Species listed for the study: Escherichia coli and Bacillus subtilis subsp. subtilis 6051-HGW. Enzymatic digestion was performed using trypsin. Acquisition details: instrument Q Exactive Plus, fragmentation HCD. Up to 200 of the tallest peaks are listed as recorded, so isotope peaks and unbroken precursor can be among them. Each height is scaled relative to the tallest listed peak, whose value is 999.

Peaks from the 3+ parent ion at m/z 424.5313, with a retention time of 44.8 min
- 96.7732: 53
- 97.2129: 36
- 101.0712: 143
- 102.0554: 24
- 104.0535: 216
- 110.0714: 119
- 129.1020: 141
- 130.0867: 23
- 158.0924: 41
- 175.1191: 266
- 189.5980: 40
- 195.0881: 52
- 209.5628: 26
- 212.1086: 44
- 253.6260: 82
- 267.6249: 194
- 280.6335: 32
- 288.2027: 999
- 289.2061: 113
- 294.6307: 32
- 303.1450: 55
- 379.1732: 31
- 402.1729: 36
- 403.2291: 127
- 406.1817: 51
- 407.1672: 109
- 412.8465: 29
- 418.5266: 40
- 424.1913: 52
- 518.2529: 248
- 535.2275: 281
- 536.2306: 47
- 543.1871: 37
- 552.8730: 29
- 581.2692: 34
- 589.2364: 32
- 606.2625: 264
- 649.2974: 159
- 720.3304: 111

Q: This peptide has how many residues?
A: 11 residues long.

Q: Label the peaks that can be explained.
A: y1 175.1191; y2 288.2027; y3 403.2291; y4 518.2529; y5 649.2974; y6 720.3304; b4-H2O 406.1817; b4-NH3 407.1672; b5-NH3 535.2275; b5-H2O++ 267.6249; b6-NH3 606.2625; b6-H2O++ 303.1450; a1 101.0712; a2 158.0924; prec-H2O+++ 418.5266; int(GTHQ) 424.1913; M immonium 104.0535; H immonium 110.0714; y2 13C 289.2061; b5-NH3 13C 536.2306

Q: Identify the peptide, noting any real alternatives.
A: QGTHQAMDDIR
Confidence: secure

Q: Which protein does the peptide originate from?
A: Oligoribonuclease (orn, Q8XDP0, Escherichia coli), residues 155 to 165.